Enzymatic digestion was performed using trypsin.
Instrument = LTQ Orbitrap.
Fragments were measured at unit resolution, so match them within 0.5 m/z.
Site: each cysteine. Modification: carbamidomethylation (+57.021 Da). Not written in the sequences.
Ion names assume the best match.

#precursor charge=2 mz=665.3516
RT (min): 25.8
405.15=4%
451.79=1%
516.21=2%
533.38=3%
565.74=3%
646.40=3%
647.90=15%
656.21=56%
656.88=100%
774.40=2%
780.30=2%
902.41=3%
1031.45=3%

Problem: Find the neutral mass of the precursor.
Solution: By the relation M = (m/z − 1.00728) × 2, M is 1328.689 Da.

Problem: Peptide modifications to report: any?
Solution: Yes. Mods: a heavy SILAC label on R11.

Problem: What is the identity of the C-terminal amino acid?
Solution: Residue: arginine (R).

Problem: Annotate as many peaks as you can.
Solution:
405.15 → y(3)+ +SHR[Label:13C(6)]
533.38 → y(4)+ +Q
646.40 → y(5)+ +I
774.40 → y(6)+ +Q
902.41 → y(7)+ +Q
1031.45 → y(8)+ +E
565.74 → y(9)++ +V
516.21 → y(4)-NH3+
780.30 → b(7)-NH3+
656.21 → precursor-H2O++

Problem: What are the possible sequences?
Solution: QAVEQQIQSHR[Label:13C(6)]
Posterior probability: 0.99

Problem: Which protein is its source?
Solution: Kinesin-1 heavy chain (Kif5b, Q61768), residues 699 to 709.